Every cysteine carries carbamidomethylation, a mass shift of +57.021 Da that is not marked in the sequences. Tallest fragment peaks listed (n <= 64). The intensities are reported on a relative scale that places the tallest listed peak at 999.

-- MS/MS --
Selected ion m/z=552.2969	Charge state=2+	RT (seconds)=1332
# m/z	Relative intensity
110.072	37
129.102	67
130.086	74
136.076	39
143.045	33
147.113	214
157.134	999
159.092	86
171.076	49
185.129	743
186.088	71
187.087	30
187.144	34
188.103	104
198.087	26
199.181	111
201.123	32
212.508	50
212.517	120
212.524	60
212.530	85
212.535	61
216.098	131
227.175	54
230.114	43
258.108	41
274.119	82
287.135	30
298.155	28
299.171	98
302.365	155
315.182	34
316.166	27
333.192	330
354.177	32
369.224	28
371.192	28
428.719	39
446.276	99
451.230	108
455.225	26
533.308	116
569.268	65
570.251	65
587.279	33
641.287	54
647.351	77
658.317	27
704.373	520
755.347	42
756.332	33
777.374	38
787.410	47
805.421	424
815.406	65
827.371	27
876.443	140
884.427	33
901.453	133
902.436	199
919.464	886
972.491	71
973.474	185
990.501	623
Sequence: IANTGNSLWK, 0.99
Precursor error: +1.9 ppm; Intensity explained: 79%; Bond coverage: 9 of 9; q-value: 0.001; From protein: Membrane protein insertase YidC (yidC, Q5ZR81); Residues: 193-202; Organism: Legionella pneumophila; Precursor neutral mass: 1102.579 Da; Residues whose order the peaks leave open: none
Fragment assignments:
129.102  y(1)-H2O
130.086  y(1)-NH3
147.113  y(1)
157.134  a(2)
159.092  W immonium
185.129  b(2)
186.088  int AN
188.103  int NT-CO
198.087  int NT-H2O
201.123  int SL
216.098  int NT
287.135  int ANT
299.171  b(3)
315.182  y(2)-H2O
316.166  y(2)-NH3
333.192  y(2)
446.276  y(3)
451.230  y(8)-H2O++
533.308  y(4)
641.287  b(7)-NH3
647.351  y(5)
658.317  b(7)
704.373  y(6)
787.410  y(7)-H2O
805.421  y(7)
901.453  y(8)-H2O
902.436  y(8)-NH3
919.464  y(8)
972.491  y(9)-H2O
973.474  y(9)-NH3
990.501  y(9)

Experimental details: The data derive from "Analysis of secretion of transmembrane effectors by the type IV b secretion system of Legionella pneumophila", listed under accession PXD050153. Source organism: Legionella pneumophila. The enzyme used for digestion was trypsin. Recorded with HCD fragmentation (instrument: Q Exactive).